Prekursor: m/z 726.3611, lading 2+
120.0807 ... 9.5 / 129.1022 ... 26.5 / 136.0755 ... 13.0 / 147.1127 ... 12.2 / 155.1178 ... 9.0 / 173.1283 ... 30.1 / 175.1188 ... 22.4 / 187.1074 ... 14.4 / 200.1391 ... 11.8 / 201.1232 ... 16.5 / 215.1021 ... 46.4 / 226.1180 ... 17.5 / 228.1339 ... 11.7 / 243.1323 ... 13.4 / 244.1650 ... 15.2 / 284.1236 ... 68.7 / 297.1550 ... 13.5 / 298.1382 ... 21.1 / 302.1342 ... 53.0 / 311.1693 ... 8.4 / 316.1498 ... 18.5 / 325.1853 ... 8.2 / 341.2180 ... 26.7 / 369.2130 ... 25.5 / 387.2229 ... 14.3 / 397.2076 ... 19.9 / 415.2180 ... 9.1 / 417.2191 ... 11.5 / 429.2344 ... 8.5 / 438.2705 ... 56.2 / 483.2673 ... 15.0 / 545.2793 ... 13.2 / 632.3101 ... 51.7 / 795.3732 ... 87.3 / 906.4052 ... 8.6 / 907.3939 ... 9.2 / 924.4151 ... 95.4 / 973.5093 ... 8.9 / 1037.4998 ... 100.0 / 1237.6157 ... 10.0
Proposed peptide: VDSILEYSQNQR, very high, 99%
PTMs: none
Formula: C61H98N18O23
Monoisotopic mass: 1450.7052 Da
Mass error: +1.7 ppm
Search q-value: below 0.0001
Source protein: Exportin-1 (emb, Q9TVM2)
Protein positions: 60-71
Measured neutral mass: 1450.708 Da
Annotated peaks:
1037.50,y(8)+
924.42,y(7)+
795.37,y(6)+
284.12,b(3)-H2O+
302.13,b(3)+
632.31,y(5)+
215.10,b(2)+
173.13,SI-CO internal
175.12,y(1)+
298.14,DSI-H2O internal
397.21,b(4)-H2O+
316.15,DSI internal
201.12,SI internal
187.11,a(2)+
387.22,a(4)+
243.13,LE internal
545.28,y(4)+
136.08,Y immonium
417.22,y(3)+
1237.62,y(10)+
907.39,y(7)-NH3+
415.22,b(4)+
906.41,y(7)-H2O+
429.23,DSIL internal

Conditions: Taxonomy: Drosophila melanogaster. Proteolysis: trypsin. The measurements used Q Exactive as the mass spectrometer and HCD for fragmentation.